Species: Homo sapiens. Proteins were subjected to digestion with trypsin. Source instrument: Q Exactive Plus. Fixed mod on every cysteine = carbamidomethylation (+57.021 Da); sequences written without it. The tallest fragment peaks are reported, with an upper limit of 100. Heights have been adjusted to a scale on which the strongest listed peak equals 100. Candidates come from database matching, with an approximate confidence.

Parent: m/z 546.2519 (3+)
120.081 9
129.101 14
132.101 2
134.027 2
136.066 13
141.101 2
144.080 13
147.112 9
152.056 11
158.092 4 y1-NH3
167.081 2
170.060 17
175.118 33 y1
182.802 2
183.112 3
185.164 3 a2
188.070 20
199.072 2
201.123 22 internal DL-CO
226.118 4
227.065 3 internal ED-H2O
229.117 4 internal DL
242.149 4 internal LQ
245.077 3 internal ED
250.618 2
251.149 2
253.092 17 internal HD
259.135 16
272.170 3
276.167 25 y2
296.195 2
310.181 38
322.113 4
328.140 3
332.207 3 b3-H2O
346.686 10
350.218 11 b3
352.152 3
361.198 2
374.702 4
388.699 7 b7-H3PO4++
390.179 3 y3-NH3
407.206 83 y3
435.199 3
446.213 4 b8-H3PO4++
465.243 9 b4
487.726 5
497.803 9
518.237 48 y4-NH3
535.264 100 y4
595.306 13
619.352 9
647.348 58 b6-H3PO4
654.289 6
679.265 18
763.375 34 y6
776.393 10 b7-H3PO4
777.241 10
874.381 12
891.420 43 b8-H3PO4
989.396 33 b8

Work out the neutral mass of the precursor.
The value is 1635.734 Da, the product of (m/z − 1.00728) and 3.

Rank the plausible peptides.
LVHDS[Phospho]LEDLQMTR (0.99)

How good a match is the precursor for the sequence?
theoretical_mz=546.2515; error=+0.7 ppm.

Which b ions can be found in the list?
b3, b4 and b8.

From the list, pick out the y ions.
y1, y2, y3, y4 and y6.